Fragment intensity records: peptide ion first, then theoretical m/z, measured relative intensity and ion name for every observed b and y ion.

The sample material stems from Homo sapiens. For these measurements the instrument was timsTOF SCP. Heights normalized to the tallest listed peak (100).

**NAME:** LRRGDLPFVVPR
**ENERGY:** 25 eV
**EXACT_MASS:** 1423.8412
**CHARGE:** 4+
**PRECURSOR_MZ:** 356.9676
# MZ	Int.	label
711.4260	38	b6
617.3770	15	y5
598.3420	25	b5
483.3150	43	b4
478.2773	65	b8++
470.3085	41	y4
426.2935	17	b3
404.7430	65	b7++
371.2401	49	y3
356.2166	56	b6++
299.6746	100	b5++
272.1717	46	y2
242.1611	61	b4++

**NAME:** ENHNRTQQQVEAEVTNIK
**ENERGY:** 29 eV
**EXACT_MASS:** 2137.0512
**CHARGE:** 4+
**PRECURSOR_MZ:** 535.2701
# MZ	Int.	label
903.4782	25	y8
774.4356	39	y7
703.3985	43	y6
618.2974	100	b10++
574.3559	50	y5
568.7632	72	b9++
504.7339	65	b8++
475.2875	52	y4

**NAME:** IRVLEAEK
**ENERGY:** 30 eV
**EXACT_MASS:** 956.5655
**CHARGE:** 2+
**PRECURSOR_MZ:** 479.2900
# MZ	Int.	label
844.4887	51	y7
811.4672	64	b7
688.3876	66	y6
682.4246	39	b6
611.3875	53	b5
589.3192	82	y5
482.3449	43	b4
476.2351	100	y4
276.1554	70	y2
270.1924	63	b2

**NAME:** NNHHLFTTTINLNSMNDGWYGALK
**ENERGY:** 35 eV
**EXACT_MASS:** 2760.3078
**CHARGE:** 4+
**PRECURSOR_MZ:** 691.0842
# MZ	Int.	label
1179.5906	6	b10
1023.4894	6	y9
909.4465	25	y8
804.3999	23	b14++
763.3634	100	b6
737.3981	45	y6
647.3204	92	b11++
616.2950	88	b5
551.3188	60	y5
533.7569	83	b9++
503.2110	49	b4
388.2554	40	y4
260.1969	67	y2

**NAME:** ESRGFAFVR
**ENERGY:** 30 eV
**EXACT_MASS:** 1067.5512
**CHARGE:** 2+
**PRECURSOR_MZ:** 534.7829
# MZ	Int.	label
894.4468	51	b8
795.3784	83	b7
696.3828	91	y6
648.3100	41	b6
639.3613	57	y5
492.2929	74	y4
421.2558	69	y3
373.1830	100	b3

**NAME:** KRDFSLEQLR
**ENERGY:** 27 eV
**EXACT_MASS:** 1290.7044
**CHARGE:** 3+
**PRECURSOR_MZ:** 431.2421
# MZ	Int.	label
892.4887	26	y7
876.4574	20	b7
747.4148	12	b6
745.4203	12	y6
658.3882	46	y5
634.3307	25	b5
582.3120	24	y9++
559.3036	10	b9++
547.2987	11	b4
545.3042	100	y4
438.7323	8	b7++
416.2616	32	y3
400.2303	17	b3
374.2110	33	b6++
373.2138	21	y6++
317.6690	23	b5++
288.2030	19	y2

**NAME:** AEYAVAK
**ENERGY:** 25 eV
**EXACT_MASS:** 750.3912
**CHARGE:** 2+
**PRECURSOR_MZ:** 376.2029
# MZ	Int.	label
680.3614	91	y6
551.3188	100	y5
534.2559	27	b5
435.1874	41	b4
364.1503	46	b3
317.2183	52	y3

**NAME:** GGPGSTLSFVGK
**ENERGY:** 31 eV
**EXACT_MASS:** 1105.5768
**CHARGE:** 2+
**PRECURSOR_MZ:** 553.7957
# MZ	Int.	label
992.5411	26	y10
895.4883	100	y9
838.4669	42	y8
804.3887	20	b9
751.4349	53	y7
657.3203	13	b8
650.3872	37	y6
537.3031	63	y5
457.2041	33	b6
450.2711	44	y4
356.1565	42	b5
303.2027	41	y3
269.1244	54	b4
212.1030	39	b3
204.1343	38	y2

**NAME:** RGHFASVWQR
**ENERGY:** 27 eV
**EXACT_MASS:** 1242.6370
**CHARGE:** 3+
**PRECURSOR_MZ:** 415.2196
# MZ	Int.	label
941.4741	13	b8
893.4628	25	y7
755.3947	20	b7
746.3944	58	y6
675.3573	58	y5
656.3263	40	b6
588.3253	26	y4
569.2943	26	b5
544.2752	18	y9++
498.2572	22	b4
489.2568	71	y3
447.2350	17	y7++
378.2010	23	b7++
351.1888	100	b3
303.1775	40	y2
294.6663	22	y4++
285.1508	48	b5++
249.6322	28	b4++